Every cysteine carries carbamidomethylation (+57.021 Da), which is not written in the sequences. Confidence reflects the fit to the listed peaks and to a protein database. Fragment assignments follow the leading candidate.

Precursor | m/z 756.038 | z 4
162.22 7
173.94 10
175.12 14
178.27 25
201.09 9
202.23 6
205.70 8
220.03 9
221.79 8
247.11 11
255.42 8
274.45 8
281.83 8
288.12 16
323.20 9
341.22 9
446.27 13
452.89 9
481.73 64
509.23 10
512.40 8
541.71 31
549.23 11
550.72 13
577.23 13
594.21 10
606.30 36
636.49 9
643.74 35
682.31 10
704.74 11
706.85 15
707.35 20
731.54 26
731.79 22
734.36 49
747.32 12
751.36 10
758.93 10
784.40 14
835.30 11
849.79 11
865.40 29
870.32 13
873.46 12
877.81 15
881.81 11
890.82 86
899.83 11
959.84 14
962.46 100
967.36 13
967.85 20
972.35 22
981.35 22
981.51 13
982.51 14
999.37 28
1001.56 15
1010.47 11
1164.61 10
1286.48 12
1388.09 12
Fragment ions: none
What it could be: unknown

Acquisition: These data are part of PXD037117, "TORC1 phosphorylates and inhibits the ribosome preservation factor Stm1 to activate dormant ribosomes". Organisms in this study: Saccharomyces cerevisiae and Homo sapiens. Conditions of this sample: extract: phosphopeptides (Fe(III)-IMAC enrichment). MS/MS acquired on Orbitrap Fusion Lumos.